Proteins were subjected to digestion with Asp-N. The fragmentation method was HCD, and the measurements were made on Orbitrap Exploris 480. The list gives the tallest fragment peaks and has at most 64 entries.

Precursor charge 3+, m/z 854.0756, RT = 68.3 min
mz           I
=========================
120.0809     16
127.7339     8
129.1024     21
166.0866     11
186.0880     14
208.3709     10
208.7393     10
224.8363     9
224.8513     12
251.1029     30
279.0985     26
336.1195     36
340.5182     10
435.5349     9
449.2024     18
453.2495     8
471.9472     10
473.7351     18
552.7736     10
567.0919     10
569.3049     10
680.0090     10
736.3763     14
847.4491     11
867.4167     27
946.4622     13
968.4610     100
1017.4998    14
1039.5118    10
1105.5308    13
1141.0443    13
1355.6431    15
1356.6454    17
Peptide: DYGIKSPNAASTSSNVTMTRGAANF
ID confidence: confident
Theoretical neutral mass: 2559.2024 Da
Precursor error: +1.0 ppm
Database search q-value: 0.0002
Neutral mass: 2559.205 Da
Assigned peaks:
120.0809: Imm-F
166.0866: y1
186.0880: int. NA
251.1029: a2
279.0985: b2
336.1195: b3
449.2024: b4
473.7351: b9 2+
552.7736: b11 2+
736.3763: y7
867.4167: y8
946.4622: b9
968.4610: y9
1017.4998: b10
1105.5308: b22 2+
1141.0443: b23 2+
1355.6431: y13
1356.6454: y13 13C